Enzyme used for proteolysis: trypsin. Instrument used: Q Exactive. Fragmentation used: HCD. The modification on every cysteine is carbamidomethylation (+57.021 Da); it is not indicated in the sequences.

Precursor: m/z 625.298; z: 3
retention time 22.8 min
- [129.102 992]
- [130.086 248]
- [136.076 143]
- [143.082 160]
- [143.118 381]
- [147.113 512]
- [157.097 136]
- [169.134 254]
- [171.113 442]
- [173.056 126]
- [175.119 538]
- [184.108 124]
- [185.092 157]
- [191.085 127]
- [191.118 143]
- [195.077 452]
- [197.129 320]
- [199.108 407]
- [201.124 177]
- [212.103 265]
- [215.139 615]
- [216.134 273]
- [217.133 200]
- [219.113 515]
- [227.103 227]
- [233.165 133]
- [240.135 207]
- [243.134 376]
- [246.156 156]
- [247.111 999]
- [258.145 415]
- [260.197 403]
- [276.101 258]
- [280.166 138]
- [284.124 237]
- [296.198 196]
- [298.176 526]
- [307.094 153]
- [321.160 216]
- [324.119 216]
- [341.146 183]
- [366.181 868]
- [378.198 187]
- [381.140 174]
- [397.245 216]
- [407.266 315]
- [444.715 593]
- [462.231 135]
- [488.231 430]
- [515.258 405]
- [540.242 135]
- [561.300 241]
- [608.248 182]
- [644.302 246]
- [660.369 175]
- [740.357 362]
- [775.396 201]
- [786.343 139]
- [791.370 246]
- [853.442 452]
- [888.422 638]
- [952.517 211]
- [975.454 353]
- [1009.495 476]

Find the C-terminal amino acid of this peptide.
That is lysine (K).

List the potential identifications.
NPEGIAM[Oxidation]GISPFEHGSSK - probable

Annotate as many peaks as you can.
129.102 [y1-H2O], 130.086 [y1-NH3], 147.113 [y1], 184.108 [a2], 195.077 [b2-NH3], 212.103 [b2], 216.134 [y2-H2O], 240.135 [int. GIS-H2O], 258.145 [int. GIS], 276.101 [int. AM[Oxidation]G], 280.166 [int. ISP-H2O], 284.124 [int. PEG], 298.176 [int. ISP], 324.119 [b3-NH3], 341.146 [b3], 378.198 [y4], 381.140 [b4-NH3], 444.715 [y8(2+)], 488.231 [y9(2+)], 515.258 [y5], 644.302 [y6], 786.343 [b8], 791.370 [y7], 888.422 [y8], 975.454 [y9]

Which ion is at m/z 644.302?
Ion: y6. m/z: 644.302. Corresponds to the last 6 residues (EHGSSK), charge 1+.

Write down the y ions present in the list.
y1, y4, y5, y6, y7, y8 and y9.

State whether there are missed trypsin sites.
The peptide contains none.

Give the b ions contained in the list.
b2, b3 and b8.